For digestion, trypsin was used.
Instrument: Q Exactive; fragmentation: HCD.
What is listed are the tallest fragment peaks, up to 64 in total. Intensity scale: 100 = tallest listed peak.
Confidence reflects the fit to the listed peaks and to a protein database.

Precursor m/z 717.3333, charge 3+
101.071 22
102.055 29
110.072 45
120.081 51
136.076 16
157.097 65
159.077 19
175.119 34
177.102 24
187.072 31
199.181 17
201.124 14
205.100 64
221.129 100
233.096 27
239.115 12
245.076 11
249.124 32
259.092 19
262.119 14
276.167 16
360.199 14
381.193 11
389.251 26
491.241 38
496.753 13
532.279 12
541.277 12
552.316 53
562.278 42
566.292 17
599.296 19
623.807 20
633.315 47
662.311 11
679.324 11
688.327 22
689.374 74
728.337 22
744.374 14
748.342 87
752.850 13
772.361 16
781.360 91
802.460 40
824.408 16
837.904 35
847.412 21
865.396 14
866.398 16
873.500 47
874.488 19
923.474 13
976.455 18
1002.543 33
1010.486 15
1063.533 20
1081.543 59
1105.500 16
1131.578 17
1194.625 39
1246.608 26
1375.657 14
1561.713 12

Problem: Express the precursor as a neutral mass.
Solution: The expression (m/z − 1.00728) × 3 evaluates to 2148.978 Da.

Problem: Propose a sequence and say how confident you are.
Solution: GFGFVTYSSVEEVDAAMNAR (firm, 99%)

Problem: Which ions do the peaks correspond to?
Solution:
y7+: 748.342
b2+: 205.100
Imm-F: 120.081
y6+: 633.315
y5+: 562.278
y4+: 491.241
y1+: 175.119
Imm-E: 102.055
a2+: 177.102
y8+: 847.412
y9+: 976.455
Imm-Y: 136.076
y10+: 1105.500
b3+: 262.119
y3+: 360.199

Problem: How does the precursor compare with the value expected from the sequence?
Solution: Taking 717.3335 as the calculated m/z, the error equals -0.3 ppm.